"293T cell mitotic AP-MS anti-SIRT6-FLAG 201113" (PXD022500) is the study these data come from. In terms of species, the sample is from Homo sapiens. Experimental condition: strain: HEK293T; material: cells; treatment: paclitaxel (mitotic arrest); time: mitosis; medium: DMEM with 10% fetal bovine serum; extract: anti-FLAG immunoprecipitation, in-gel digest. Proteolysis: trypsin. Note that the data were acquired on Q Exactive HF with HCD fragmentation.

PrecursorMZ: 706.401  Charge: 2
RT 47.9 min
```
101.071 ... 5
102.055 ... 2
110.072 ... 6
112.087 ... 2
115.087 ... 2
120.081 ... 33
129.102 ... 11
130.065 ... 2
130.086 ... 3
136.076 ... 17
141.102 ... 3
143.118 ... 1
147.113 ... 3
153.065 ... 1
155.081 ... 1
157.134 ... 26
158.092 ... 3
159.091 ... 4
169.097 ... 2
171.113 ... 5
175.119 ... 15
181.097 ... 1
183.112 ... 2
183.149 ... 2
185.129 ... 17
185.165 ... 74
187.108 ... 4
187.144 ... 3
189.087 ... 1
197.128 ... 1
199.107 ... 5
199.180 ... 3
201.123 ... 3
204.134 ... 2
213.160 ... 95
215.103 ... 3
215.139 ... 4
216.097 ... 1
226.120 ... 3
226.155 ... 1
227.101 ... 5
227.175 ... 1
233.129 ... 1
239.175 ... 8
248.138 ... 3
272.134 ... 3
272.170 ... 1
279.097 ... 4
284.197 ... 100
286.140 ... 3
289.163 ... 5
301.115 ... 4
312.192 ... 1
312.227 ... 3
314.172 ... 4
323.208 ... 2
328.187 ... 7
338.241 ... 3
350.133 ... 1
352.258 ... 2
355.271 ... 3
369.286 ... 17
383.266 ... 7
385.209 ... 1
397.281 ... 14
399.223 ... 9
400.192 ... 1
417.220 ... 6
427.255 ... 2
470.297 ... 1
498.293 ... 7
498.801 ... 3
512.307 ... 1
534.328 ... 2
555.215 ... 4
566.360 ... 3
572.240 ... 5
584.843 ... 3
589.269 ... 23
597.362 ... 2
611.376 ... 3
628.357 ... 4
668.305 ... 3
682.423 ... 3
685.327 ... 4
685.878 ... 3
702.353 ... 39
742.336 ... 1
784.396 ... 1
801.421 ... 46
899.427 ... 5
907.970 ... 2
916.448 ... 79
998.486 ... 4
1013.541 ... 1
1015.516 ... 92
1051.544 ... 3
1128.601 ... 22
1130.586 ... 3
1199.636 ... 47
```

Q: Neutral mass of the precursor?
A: Applying (m/z − 1.00728) × 2 yields 1410.787 Da.

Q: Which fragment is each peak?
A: 284.20 (b3), 213.16 (b2), 1015.52 (y8), 916.45 (y7), 185.17 (a2), 1199.64 (y10), 801.42 (y6), 702.35 (y5), 157.13 (internal AI-CO), 589.27 (y4), 1128.60 (y9), 185.13 (internal AI), 369.29 (a4), 175.12 (y1), 397.28 (b4), 399.22 (internal AIVD), 328.19 (internal IVD), 383.27 (internal VAIV), 417.22 (y3), 572.24 (y4-NH3), 101.07 (imm(Q)), 171.11 (internal VA), 289.16 (y2), 899.43 (y7-NH3), 998.49 (y8-NH3), 301.12 (internal D[Carbamidomethyl]Q), 685.33 (y5-NH3), 314.17 (internal VDV), 187.11 (internal VD-CO), 272.13 (y2-NH3), 158.09 (y1-NH3), 611.38 (b6), 286.14 (internal ID[Carbamidomethyl]), 215.10 (internal VD), 427.26 (internal IVDV), 112.09 (imm(R-NH3)), 385.21 (internal VID[Carbamidomethyl]), 143.12 (internal VA-CO), 784.40 (y6-NH3), 400.19 (y3-NH3)

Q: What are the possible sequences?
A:
- LVAIVDVID[Carbamidomethyl]QNR - 90%

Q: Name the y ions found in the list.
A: y1, y2, y3, y4, y5, y6, y7, y8, y9 and y10.

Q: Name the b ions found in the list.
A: b2, b3, b4 and b6.